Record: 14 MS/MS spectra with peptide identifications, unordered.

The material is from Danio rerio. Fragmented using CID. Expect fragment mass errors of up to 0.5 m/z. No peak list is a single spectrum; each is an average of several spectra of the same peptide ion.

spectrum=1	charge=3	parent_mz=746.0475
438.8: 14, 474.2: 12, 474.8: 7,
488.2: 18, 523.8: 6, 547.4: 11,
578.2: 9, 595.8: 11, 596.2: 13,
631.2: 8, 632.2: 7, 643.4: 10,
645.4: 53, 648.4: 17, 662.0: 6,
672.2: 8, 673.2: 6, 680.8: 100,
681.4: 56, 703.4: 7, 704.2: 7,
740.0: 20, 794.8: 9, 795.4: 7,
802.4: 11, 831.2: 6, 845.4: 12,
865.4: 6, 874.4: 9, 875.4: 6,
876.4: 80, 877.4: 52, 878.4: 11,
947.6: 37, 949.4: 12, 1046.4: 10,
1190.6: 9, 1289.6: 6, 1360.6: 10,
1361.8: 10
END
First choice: FLAGVSGSSAQGGAVAPMTGTIEK
Match probability: 90%
Modified residues: none
Theoretical neutral mass: 2235.1205 Da
Order not shown by the fragments: F1-V5, G7-A14, P17-M18, T21-K24
Interpreted peaks:
ion	m/z
b16++ or y14++	680.8
y8	876.4
b15++	645.4
y9	947.6
precursor-H2O+++	740.0
b5	488.2
y6	648.4
y8++	438.8
b14++	596.2
y9++	474.2
b19++	845.4
y5	547.4
y10	1046.4
b16	1360.6
b18++	794.8
b14	1190.6
b20++	874.4
y6-NH3	631.2
b15	1289.6
y18++	831.2
y10++	523.8

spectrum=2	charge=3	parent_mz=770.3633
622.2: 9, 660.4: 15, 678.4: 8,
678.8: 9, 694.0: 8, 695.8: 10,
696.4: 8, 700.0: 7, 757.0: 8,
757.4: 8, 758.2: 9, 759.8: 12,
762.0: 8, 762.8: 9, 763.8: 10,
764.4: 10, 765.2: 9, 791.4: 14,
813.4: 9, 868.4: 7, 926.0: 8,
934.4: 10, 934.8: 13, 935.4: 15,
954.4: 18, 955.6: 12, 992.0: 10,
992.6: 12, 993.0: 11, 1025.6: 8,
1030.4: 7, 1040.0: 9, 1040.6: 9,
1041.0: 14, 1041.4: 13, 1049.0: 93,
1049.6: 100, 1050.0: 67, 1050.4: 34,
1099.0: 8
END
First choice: IVNDDQSFHADIYMEDGVIK
Match probability: 90%
Modified residues: none
Theoretical neutral mass: 2308.0682 Da
Order not shown by the fragments: I1-V2, D5-F8, H9-I12, E15-V18, I19-K20
Interpreted peaks:
ion	m/z
y18++	1049.0
y8	954.4
y6	660.4
y7	791.4
y16++	934.8
y8 iso1	955.6
b13++	759.8
y17++	992.0
y12++	695.8
b18++	1025.6
b12++	678.4
y18+++	700.0

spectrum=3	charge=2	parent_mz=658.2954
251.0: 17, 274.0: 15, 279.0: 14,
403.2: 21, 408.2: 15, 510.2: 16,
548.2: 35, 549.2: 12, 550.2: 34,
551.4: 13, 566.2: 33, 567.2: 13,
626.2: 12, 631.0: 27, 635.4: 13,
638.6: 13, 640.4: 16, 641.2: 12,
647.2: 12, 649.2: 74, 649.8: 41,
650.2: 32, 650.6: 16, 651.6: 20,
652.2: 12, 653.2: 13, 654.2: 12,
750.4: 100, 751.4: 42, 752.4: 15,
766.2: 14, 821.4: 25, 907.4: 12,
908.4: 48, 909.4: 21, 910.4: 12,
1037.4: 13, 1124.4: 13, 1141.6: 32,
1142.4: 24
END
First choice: DYESASLM[Oxidation]EVR
Match probability: 99%
Modified residues: oxidation on M8
Theoretical neutral mass: 1314.5762 Da
Order not shown by the fragments: D1-Y2, E9-V10
Interpreted peaks:
ion	m/z
y6	750.4
precursor-H2O++	649.2
y8	908.4
y6 iso1	751.4
b5-H2O	548.2
y4	550.2
b5	566.2
b10	1141.6
y7	821.4
b10 iso1	1142.4
y3	403.2
y8 iso1	909.4
a2	251.0
b3	408.2
b7	766.2
b2	279.0
y9	1037.4
b6	653.2
b5 iso1	567.2
b5-H2O iso1	549.2

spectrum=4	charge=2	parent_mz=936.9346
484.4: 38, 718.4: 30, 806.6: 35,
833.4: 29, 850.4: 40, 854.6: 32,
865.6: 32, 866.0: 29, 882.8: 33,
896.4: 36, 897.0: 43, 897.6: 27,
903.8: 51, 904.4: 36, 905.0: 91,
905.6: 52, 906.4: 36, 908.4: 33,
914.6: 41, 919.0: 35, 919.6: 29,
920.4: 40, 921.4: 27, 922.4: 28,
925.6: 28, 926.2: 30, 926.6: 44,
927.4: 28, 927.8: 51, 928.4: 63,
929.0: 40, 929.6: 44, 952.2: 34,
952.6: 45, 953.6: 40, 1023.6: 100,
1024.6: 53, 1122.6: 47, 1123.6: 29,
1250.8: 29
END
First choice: METNM[Oxidation]QVASFAYSHIK
Match probability: 90%
Also possible: M[Oxidation]ETNMQVASFAYSHIK - 5%
Modified residues: oxidation on M5
Theoretical neutral mass: 1871.8546 Da
Order not shown by the fragments: M1-M5, A11-Y12, S13-K16
Interpreted peaks under the best match:
ion	m/z
y9	1023.6
precursor-H2O++	928.4
y9 iso1	1024.6
y10	1122.6
y8	952.6
b7	850.4
y4	484.4
y7	865.6
y6	718.4
y11	1250.8
b7-NH3	833.4
y10 iso1	1123.6

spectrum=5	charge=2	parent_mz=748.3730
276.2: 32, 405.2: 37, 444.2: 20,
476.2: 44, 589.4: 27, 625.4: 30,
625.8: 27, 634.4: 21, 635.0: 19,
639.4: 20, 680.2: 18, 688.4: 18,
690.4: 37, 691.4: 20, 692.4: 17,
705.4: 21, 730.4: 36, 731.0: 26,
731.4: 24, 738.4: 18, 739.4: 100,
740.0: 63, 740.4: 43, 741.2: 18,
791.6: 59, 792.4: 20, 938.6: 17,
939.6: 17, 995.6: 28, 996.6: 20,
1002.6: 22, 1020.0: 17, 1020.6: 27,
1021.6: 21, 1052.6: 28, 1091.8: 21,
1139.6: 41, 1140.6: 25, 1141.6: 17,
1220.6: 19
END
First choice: DLQSGGFTTLAETR
Match probability: 99%
Modified residues: none
Theoretical neutral mass: 1494.7314 Da
Order not shown by the fragments: D1-L2, T13-R14
Interpreted peaks:
ion	m/z
precursor-H2O++	739.4
y7	791.6
y4	476.2
y11	1139.6
y3	405.2
y6	690.4
y2	276.2
y12-H2O++	625.4
y10	1052.6
y9	995.6
y5	589.4
b10	1020.6
y11 iso1	1140.6
b10-H2O	1002.6
y12++	634.4
b7	705.4
b10 iso1	1021.6
b4	444.2
y9 iso1	996.6
y7 iso1	792.4
y6 iso1	691.4
b12	1220.6
b7-NH3	688.4
y8	938.6

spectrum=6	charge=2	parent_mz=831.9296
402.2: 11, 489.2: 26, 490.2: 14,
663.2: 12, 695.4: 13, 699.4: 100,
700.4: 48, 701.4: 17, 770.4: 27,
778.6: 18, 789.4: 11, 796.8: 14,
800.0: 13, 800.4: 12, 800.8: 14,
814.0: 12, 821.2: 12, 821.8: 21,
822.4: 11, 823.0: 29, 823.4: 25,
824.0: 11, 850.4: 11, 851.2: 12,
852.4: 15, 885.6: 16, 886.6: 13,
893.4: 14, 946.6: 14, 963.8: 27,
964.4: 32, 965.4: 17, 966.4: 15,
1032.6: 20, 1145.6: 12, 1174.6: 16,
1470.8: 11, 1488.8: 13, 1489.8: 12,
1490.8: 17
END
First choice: AAIDFLM[Oxidation]DAPLSQVR
Match probability: 99%
Modified residues: oxidation on M7
Theoretical neutral mass: 1661.8447 Da
Order not shown by the fragments: A1-F5, P10-L11, Q13-V14
Interpreted peaks:
ion	m/z
y6	699.4
y6 iso1	700.4
b9	964.4
precursor-H2O++	823.0
y7	770.4
y4	489.2
y9	1032.6
b7	778.6
b9 iso1	965.4
b11	1174.6
y8	885.6
b8	893.4
b14	1488.8
y10	1145.6
b14 iso1	1489.8
y3	402.2
b14-H2O	1470.8

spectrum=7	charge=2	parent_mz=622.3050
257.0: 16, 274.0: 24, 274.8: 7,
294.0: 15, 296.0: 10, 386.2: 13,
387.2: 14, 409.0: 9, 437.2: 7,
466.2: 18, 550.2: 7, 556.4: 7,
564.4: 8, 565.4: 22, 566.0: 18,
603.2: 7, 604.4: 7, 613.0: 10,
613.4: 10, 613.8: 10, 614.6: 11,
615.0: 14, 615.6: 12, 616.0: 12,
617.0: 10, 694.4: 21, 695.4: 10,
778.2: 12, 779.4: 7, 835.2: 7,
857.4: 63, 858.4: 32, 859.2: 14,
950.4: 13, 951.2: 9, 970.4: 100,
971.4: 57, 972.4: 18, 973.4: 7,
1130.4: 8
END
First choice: IC[Carbamidomethyl]LYEVGDFK
Match probability: 99%
Modified residues: carbamidomethylation on C2
Theoretical neutral mass: 1242.5955 Da
Order not shown by the fragments: F9-K10
Interpreted peaks:
ion	m/z
y8	970.4
y7	857.4
y8 iso1	971.4
y7 iso1	858.4
b2	274.0
y5	565.4
y6	694.4
y4	466.2
y9++	566.0
y2	294.0
b3	387.2
b8	950.4
b6	778.2
y6 iso1	695.4
precursor-H2O++	613.4
y3	409.0
y9	1130.4
b4	550.2
b7	835.2

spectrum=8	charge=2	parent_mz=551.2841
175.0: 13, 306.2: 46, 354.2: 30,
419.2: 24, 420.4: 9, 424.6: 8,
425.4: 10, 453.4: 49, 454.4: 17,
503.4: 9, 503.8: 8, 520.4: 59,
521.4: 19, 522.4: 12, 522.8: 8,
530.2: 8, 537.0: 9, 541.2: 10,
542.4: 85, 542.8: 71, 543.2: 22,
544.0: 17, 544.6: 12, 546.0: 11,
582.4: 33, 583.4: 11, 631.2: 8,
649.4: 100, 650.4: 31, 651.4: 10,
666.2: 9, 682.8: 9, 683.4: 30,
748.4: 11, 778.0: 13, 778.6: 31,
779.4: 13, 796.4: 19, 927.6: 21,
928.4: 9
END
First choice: Q[Gln->pyro-Glu]LEVETLMR
Match probability: 99%
Modified residues: cyclisation to pyroglutamate on Q1
Theoretical neutral mass: 1100.5536 Da
Order not shown by the fragments: Q1-E3
Interpreted peaks:
ion	m/z
y5	649.4
precursor-H2O++	542.4
y4	520.4
b4	453.4
y2	306.2
b5	582.4
y5 iso1	650.4
b3	354.2
b6	683.4
y3	419.2
b8	927.6
y4 iso1	521.4
b7	796.4
b4 iso1	454.4
y1	175.0
y6	748.4
b5 iso1	583.4
y3 iso1	420.4
b8 iso1	928.4
b6-NH3	666.2
y4-NH3	503.4

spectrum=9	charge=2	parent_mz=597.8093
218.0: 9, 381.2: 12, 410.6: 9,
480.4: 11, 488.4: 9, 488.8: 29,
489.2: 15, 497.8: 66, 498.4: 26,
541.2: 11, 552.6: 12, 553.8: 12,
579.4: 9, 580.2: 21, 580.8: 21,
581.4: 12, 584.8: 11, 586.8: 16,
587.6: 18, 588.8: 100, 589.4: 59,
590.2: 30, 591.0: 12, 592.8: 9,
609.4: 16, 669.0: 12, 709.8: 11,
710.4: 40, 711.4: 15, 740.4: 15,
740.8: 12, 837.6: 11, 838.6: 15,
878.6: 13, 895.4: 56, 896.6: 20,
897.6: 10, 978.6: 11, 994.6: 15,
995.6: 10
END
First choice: LSVGQTNNYAK
Match probability: 99%
Modified residues: none
Theoretical neutral mass: 1193.6041 Da
Order not shown by the fragments: L1-S2, A10-K11
Interpreted peaks:
ion	m/z
precursor-H2O++	588.8
y9++	497.8
y8	895.4
y6	710.4
y8 iso1	896.6
y5	609.4
y7	838.6
y6 iso1	711.4
y9	994.6
y3	381.2
y9 iso1	995.6
y2	218.0

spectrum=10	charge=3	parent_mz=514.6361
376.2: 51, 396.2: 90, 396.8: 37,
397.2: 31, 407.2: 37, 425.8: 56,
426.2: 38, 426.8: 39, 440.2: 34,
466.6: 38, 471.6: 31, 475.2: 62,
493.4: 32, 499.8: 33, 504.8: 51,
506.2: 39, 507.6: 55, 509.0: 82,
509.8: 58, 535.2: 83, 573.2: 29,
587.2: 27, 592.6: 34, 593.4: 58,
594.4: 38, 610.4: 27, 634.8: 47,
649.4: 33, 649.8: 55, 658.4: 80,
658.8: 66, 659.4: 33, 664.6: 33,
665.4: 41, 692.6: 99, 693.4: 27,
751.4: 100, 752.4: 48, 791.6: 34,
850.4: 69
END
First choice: ILGIPVVVSEQYPK
Match probability: 99%
Modified residues: none
Theoretical neutral mass: 1540.8865 Da
From protein: Isochorismatase domain-containing protein 1 (isoc1, Q08C33)
Order not shown by the fragments: G3-I4, P5-V6, S9-E10, Y12-K14
Interpreted peaks:
ion	m/z
y6	751.4
b8++	396.2
y4	535.2
y12++	658.4
y7	850.4
y8++	475.2
b6	593.4
y7++	425.8
b10++	504.8
y6 iso1	752.4
y3	407.2
b8	791.6
y10++	573.2

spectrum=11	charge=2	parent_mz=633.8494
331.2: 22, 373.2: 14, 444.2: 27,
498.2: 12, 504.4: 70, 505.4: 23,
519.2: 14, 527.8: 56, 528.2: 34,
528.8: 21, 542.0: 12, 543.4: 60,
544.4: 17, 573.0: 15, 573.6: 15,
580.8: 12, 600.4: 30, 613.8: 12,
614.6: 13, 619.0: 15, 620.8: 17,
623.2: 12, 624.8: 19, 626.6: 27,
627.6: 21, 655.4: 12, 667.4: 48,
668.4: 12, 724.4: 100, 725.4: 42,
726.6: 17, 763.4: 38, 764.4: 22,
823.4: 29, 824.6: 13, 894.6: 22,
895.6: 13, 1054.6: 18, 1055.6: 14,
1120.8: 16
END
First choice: IVC[Carbamidomethyl]AVGYPFLK
Match probability: 99%
Modified residues: carbamidomethylation on C3
Theoretical neutral mass: 1265.6842 Da
Order not shown by the fragments: I1-V2, P8-K11
Interpreted peaks:
ion	m/z
y6	724.4
y4	504.4
b5	543.4
y9++	527.8
y5	667.4
y6 iso1	725.4
b7	763.4
b6	600.4
y7	823.4
b4	444.2
y4 iso1	505.4
y8	894.6
b7 iso1	764.4
precursor-H2O++	624.8
y9	1054.6
b5 iso1	544.4
y9 iso1	1055.6
b3	373.2
y7 iso1	824.6
y8 iso1	895.6
y5 iso1	668.4

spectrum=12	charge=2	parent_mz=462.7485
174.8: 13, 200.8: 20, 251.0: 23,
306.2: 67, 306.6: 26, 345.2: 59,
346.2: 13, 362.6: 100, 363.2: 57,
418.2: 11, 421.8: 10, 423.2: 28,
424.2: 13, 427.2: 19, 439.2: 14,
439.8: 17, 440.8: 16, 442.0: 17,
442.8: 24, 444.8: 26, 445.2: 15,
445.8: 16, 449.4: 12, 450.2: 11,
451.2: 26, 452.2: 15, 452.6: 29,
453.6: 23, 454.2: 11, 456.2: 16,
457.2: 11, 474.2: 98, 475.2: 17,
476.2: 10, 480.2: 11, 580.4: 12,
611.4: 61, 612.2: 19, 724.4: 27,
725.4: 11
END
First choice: AELHEVAR
Match probability: 99%
Modified residues: none
Theoretical neutral mass: 923.4825 Da
Order not shown by the fragments: V6-R8
Interpreted peaks:
ion	m/z
y6++	362.6
y4	474.2
y5++	306.2
y5	611.4
y3	345.2
y6	724.4
b4	451.2
y7++	427.2
y4 iso1	475.2
y4-H2O	456.2
y6 iso1	725.4

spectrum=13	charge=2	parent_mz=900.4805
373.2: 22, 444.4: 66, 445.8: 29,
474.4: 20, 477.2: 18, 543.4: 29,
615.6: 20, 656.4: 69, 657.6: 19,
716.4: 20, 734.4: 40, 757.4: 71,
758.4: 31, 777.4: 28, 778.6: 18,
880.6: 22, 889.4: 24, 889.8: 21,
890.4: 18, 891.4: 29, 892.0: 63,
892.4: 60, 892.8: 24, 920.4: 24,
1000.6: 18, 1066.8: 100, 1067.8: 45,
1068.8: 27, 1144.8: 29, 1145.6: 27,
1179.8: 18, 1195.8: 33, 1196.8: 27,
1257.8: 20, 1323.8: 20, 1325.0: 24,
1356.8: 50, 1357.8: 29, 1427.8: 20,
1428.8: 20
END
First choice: FSEIQEPEAIIVAPTR
Match probability: 90%
Modified residues: none
Theoretical neutral mass: 1798.9465 Da
Order not shown by the fragments: F1-I4, P7-I10, P14-R16
Interpreted peaks:
ion	m/z
y10	1066.8
y6	656.4
y4	444.4
precursor-NH3++	892.4
b12	1356.8
y10 iso1	1067.8
b6	734.4
y11	1195.8
y5	543.4
precursor-H2O++	891.4
b12 iso1	1357.8
b10	1144.8
y11 iso1	1196.8
y3	373.2
y12	1323.8
b13 iso1	1428.8
b6-H2O	716.4
b13	1427.8
b11	1257.8
y6 iso1	657.6
b4	477.2

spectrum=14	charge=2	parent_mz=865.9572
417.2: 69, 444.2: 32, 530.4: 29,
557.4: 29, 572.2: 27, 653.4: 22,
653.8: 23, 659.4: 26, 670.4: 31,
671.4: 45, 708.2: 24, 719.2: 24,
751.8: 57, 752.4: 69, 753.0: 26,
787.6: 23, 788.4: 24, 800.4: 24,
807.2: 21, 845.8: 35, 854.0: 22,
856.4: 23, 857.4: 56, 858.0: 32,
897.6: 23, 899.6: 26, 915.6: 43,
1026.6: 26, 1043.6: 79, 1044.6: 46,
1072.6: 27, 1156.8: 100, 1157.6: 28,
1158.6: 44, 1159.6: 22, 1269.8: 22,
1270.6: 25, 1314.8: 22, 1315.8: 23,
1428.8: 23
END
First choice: EFNALLQQQEILER
Match probability: 99%
Modified residues: none
Theoretical neutral mass: 1729.8999 Da
Order not shown by the fragments: E1-A4, L12-R14
Interpreted peaks:
ion	m/z
y9	1156.8
y8	1043.6
y3	417.2
precursor-H2O++	857.4
y8 iso1	1044.6
y7	915.6
b4-H2O	444.2
b6-H2O	670.4
b5-H2O	557.4
y4	530.4
b9	1072.6
y5	659.4
y8-NH3	1026.6
y6	787.6
y7-H2O	897.6
b11	1314.8
y10	1269.8